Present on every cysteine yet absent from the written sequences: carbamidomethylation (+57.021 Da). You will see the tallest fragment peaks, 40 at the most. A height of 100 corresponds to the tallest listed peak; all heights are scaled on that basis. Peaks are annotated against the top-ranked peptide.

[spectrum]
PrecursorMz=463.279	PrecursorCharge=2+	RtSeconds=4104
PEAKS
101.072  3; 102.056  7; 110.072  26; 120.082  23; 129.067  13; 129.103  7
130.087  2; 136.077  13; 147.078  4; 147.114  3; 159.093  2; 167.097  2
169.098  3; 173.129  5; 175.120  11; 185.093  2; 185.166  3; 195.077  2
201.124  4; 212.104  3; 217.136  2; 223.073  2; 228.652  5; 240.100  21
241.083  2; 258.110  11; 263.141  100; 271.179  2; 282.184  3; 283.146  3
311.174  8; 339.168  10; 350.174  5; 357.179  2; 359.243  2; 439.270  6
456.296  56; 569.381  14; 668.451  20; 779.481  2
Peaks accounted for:
175.120: y1+ +R
359.243: y3+ +AL
456.296: y4+ +P
228.652: y4++
569.381: y5+ +I
668.451: y6+ +V
258.110: b2+ +EQ
357.179: b3+ +V
271.179: y2-NH3+
439.270: y4-NH3+
779.481: y7-NH3+
240.100: b2-H2O+
241.083: b2-NH3+
339.168: b3-H2O+
102.056: a1+
169.098: internal PA
282.184: internal IPA
101.072: imm(Q)
Peptide candidates: {"EQVIPALR": "99%"}
Mods: none
Chemical formula: C41H72N12O12
Theoretical neutral mass: 924.5393 Da
Matched intensity: 43%
Backbone bonds with an ion: 5 of 7
Order not fixed by the main ion series: E1-Q2, A6-L7

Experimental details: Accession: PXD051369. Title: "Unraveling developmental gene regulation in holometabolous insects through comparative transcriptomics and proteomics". The sample originates from Bombyx mori. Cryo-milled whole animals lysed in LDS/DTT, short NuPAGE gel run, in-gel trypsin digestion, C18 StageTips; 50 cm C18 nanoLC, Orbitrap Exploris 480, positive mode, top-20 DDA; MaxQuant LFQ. The sample: material: whole animal; time: egg, freshly laid (white); stage: egg. Digestion was done with trypsin. Acquired on Orbitrap Exploris 480 with HCD.